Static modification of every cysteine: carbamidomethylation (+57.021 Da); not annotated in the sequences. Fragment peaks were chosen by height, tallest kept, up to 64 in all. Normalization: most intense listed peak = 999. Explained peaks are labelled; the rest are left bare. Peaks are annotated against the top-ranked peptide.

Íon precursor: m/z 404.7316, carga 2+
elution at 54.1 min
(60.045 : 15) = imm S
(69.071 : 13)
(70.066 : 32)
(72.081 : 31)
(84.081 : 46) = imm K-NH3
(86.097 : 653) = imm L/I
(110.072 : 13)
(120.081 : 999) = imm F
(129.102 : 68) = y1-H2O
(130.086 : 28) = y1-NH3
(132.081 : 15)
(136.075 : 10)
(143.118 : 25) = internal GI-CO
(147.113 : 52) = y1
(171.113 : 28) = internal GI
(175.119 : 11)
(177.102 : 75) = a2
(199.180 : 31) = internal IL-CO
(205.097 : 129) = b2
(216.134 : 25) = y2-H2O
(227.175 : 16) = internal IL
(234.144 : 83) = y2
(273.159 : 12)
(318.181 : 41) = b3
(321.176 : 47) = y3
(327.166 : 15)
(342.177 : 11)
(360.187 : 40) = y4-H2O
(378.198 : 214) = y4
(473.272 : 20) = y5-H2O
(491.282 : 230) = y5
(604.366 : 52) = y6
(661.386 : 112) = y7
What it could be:
1. FGILGSSK | confident
Monoisotopic mass: 807.4491 Da; Precursor mass error: -0.5 ppm; Explained intensity: 95%; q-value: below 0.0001; Precursor neutral mass: 807.449 Da; Residues whose order the peaks leave open: none

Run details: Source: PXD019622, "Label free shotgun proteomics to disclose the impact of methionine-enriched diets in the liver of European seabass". Organism of origin: Dicentrarchus labrax. Recorded for this sample: material: liver; time: 85 days of feeding. Digest: trypsin. MS instrument: Q Exactive.